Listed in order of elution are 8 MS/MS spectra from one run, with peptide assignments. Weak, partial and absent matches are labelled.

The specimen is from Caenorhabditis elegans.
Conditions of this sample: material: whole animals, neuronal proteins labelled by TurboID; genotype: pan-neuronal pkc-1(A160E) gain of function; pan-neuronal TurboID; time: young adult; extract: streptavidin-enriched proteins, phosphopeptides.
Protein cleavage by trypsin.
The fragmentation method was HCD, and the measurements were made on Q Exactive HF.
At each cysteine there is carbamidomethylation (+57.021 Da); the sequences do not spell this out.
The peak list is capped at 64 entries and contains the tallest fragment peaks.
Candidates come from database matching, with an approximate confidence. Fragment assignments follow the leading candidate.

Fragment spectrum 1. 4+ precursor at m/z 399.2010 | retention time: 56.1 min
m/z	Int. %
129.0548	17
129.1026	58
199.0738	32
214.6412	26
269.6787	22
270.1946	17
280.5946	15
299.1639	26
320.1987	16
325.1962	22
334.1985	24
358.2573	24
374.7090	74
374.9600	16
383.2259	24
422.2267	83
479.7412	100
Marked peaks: 214.64 is y3^2 | 269.68 is b5-H3PO4^2 | 270.19 is b2 | 374.71 is precursor-H3PO4^4 | 374.96 is precursor-H3PO4^4 isotope | 422.23 is y7^2 | 479.74 is y8^2
Rank 1: RLAS[Phospho]KDSNVDRPR
Reliability: good, 90%
Mass error: -2.2 ppm
Bond coverage: 4 of 12
From protein: Not3 domain-containing protein (ntl-3, G5EFX8)
Taxon: Caenorhabditis elegans
Neutral mass: 1592.775 Da

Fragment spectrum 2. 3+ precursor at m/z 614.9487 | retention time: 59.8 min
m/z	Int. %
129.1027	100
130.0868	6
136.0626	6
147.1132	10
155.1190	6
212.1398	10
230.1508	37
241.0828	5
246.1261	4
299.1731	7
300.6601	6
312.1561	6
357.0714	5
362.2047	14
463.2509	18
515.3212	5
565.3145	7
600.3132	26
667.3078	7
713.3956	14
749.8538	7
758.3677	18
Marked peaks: 129.10 is y1-H2O | 130.09 is y1-NH3 | 147.11 is y1 | 212.14 is b2-H2O | 230.15 is b2 | 299.17 is b3-H3PO4 | 300.66 is y5^2 | 362.20 is y3 | 463.25 is y4 | 600.31 is y5 | 667.31 is y11^2 | 713.40 is y6 | 758.37 is y13-H3PO4^2
Rank 1: TKS[Phospho]IETM[Oxidation]NEIHTSQK
Reliability: fair, 80%
Alternative assignments: TKSIET[Phospho]M[Oxidation]NEIHTSQK - speculative, 15%
From protein: AIP3 domain-containing protein (C14F11.4, B3WFT8)
Taxon: Caenorhabditis elegans
Neutral mass: 1841.824 Da

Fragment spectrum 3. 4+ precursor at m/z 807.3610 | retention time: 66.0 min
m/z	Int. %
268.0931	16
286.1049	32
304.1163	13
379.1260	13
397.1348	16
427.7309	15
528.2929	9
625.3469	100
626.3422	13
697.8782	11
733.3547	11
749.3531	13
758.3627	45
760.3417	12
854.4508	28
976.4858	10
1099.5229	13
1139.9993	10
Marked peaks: 286.10 is b3-H2O | 304.12 is b3 | 427.73 is y7^2 | 697.88 is y13^2 | 733.35 is y20^3 | 854.45 is y7 | 1099.52 is y20^2
Rank 1: ESSESS[Phospho]QTIDDNDSEKGGGQLKHENTVVR
Reliability: speculative, 20%
Alternative assignments: ES[Phospho]SESSQTIDDNDSEKGGGQLKHENTVVR - speculative, 10%; ESSES[Phospho]SQTIDDNDSEKGGGQLKHENTVVR - speculative, 10%; ESS[Phospho]ESSQTIDDNDSEKGGGQLKHENTVVR - speculative, 10%
Neutral mass: 3225.415 Da

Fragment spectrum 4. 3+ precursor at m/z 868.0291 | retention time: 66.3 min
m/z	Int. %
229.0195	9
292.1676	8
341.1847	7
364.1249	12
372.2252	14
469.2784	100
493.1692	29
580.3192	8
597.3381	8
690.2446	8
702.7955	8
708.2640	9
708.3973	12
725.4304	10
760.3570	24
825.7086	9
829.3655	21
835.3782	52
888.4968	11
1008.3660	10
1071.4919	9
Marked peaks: 292.17 is int. YK | 364.12 is b3-H3PO4 | 372.23 is y3 | 469.28 is y4 | 493.17 is b4-H3PO4 | 597.34 is y5 | 708.26 is b6-H3PO4 | 725.43 is y6 | 835.38 is precursor-H3PO4^3 | 888.50 is y7 | 1008.37 is b9-H3PO4
Rank 1: [Acetyl]-S[Phospho]DHENTGENTSEYQYKQPPQK
Reliability: good, 90%
Mass error: -0.1 ppm
Bond coverage: 5 of 20
From protein: Probable rho GDP-dissociation inhibitor (rhi-1, Q20496)
Taxon: Caenorhabditis elegans
Neutral mass: 2601.065 Da

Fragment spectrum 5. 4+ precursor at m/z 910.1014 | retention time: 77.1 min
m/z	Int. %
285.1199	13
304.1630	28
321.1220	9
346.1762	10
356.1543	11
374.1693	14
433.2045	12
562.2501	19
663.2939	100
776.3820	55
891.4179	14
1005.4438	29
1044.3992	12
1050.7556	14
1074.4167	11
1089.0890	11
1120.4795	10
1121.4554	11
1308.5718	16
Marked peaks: 285.12 is b4-H2O | 304.16 is y2 | 346.18 is a5 | 356.15 is b5-H2O | 374.17 is b5 | 433.20 is y3 | 562.25 is y4 | 663.29 is y5 | 776.38 is y6 | 891.42 is y7 | 1005.44 is y8 | 1120.48 is y9 | 1308.57 is y11
Rank 1: SSAGAGGGGGCVADRGEHDSS[Phospho]FDDSTDNDLTEEER
Reliability: speculative, 25%
Alternative assignments: SSAGAGGGGGCVADRGEHDS[Phospho]SFDDSTDNDLTEEER - speculative, 25%; S[Phospho]SAGAGGGGGCVADRGEHDSSFDDSTDNDLTEEER - speculative, 20%; SS[Phospho]AGAGGGGGCVADRGEHDSSFDDSTDNDLTEEER - speculative, 15%
Neutral mass: 3636.376 Da

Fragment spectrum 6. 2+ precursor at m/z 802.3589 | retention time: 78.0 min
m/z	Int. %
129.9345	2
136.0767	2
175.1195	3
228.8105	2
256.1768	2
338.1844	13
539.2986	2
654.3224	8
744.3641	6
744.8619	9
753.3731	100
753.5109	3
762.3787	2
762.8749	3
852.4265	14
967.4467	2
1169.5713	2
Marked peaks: 136.08 is imm(Y) | 175.12 is y1 | 256.18 is b2 | 338.18 is y2 | 539.30 is b5-H3PO4 | 654.32 is b6-H3PO4 | 753.37 is precursor-H3PO4^2 | 852.43 is y8 | 967.45 is y9
Rank 1: RVS[Phospho]VDDGAGSIEYR
Reliability: good, 90%
Mass error: -0.4 ppm
Bond coverage: 5 of 13
From protein: rRNA 2'-O-methyltransferase fibrillarin (fib-1, Q22053)
Taxon: Caenorhabditis elegans
Neutral mass: 1602.703 Da

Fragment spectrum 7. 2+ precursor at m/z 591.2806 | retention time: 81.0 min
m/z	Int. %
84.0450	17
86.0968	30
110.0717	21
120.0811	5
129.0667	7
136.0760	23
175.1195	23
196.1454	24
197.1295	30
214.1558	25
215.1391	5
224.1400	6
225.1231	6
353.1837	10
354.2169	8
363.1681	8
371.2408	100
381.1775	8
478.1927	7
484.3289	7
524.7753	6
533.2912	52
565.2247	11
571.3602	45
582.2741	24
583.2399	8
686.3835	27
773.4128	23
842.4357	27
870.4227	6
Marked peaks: 84.05 is imm(Q-NH3) | 86.10 is imm(L/I) | 175.12 is y1 | 197.13 is int. PV | 214.16 is a2 | 224.14 is b2-H2O | 225.12 is b2-NH3 | 354.22 is y3-NH3 | 371.24 is y3 | 484.33 is y4 | 571.36 is y5 | 582.27 is precursor-H2O^2 | 686.38 is y6 | 773.41 is y7 | 842.44 is y8-H3PO4
Rank 1: QLS[Phospho]SDSLPVR
Reliability: good, 95%
Mass error: -1.9 ppm
Bond coverage: 6 of 9
From protein: Regulator of G-protein signaling 7 (eat-16, O17589)
Taxon: Caenorhabditis elegans
Neutral mass: 1180.547 Da

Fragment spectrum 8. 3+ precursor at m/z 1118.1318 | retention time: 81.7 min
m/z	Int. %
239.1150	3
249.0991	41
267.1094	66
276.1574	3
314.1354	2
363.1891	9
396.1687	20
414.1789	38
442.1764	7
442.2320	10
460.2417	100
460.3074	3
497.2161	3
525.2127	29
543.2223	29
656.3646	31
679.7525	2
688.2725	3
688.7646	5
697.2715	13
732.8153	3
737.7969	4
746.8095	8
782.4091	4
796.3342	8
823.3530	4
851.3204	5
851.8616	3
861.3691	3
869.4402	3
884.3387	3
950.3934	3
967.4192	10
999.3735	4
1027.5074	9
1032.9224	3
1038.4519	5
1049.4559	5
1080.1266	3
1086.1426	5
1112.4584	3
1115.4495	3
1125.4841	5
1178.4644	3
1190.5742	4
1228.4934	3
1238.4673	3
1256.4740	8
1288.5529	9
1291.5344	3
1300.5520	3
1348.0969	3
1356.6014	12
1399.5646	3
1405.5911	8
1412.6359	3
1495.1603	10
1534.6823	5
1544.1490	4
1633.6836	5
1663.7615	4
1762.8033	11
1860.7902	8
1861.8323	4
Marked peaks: 239.12 is a2 | 249.10 is b2-H2O | 267.11 is b2 | 276.16 is y2 | 314.14 is int. PSE | 363.19 is y3 | 396.17 is b3-H2O | 414.18 is b3 | 442.23 is y4-H2O | 460.24 is y4 | 525.21 is b4-H2O | 543.22 is b4 | 656.36 is y6 | 688.27 is b11-H2O^2 | 688.76 is b11-NH3^2 | 697.27 is b11^2 | 737.80 is b12-H2O^2 | 746.81 is b12^2 | 782.41 is y8-H3PO4 | 796.33 is b13^2 | 823.35 is y7 | 851.86 is b14-H2O^2 | 869.44 is y9-H3PO4 | 884.34 is b7 | 950.39 is y9-NH3 | 967.42 is y9 | 999.37 is b8 | 1027.51 is y11-H3PO4 | 1032.92 is b17^2 | 1038.45 is y10 | 1112.46 is precursor-NH3^3 | 1125.48 is y11 | 1190.57 is y12-H3PO4 | 1228.49 is b21-NH3^2 | 1238.47 is b10-H2O | 1256.47 is b10 | 1288.55 is y12 | 1356.60 is y25-H3PO4^2 | 1405.59 is y25^2 | 1663.76 is y16-H3PO4 | 1762.80 is y17-H3PO4 | 1860.79 is y17
Rank 1: EHFEPEDDQEHVVESQEYSASGS[Phospho]PVPSEK
Reliability: firm, 98%
Mass error: +0.2 ppm
Bond coverage: 18 of 28
From protein: AO13 ankyrin (unc-44, Q17343)
Taxon: Caenorhabditis elegans
Neutral mass: 3351.374 Da